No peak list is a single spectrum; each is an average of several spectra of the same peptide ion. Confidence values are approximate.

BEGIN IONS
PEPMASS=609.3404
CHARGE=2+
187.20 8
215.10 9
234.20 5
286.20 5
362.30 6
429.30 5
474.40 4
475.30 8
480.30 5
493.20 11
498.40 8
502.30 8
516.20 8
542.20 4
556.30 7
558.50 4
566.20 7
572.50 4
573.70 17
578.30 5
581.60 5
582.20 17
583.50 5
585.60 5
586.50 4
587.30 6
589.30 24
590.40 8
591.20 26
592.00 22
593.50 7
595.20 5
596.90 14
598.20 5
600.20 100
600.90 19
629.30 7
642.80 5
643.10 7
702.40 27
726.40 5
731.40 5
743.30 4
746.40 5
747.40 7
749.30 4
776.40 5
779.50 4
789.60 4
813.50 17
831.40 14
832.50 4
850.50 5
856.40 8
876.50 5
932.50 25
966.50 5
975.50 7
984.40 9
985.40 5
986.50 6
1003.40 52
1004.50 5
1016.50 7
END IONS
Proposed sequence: TLATELNLQSK, probability 0.99
Modifications: none | Chemical formula: C52H92N14O19 | Intensity explained: 56% | From protein: GDP-Man:Man(3)GlcNAc(2)-PP-Dol alpha-1,2-mannosyltransferase (alg11, O74878) | Position in protein: 332-342 | Organism: Schizosaccharomyces pombe | Residues the ladder does not order: T1-L2, S10-K11
Peaks accounted for: 187.20 [a2] | 215.10 [b2] | 234.20 [y2] | 286.20 [b3] | 362.30 [y3] | 475.30 [y4] | 493.20 [y9-H2O++] | 516.20 [b5] | 589.30 [y5] | 590.40 [y5 isotope] | 600.20 [parent-H2O++] | 629.30 [b6] | 702.40 [y6] | 726.40 [b7-NH3] | 743.30 [b7] | 813.50 [y7-H2O] | 831.40 [y7] | 832.50 [y7 isotope] | 856.40 [b8] | 932.50 [y8] | 966.50 [b9-H2O] | 984.40 [b9] | 986.50 [y9-NH3] | 1003.40 [y9] | 1004.50 [y9 isotope]

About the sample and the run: This sample is of Schizosaccharomyces pombe origin. Fragmentation was done with CID. MS2 resolution: low (0.5 m/z tolerance).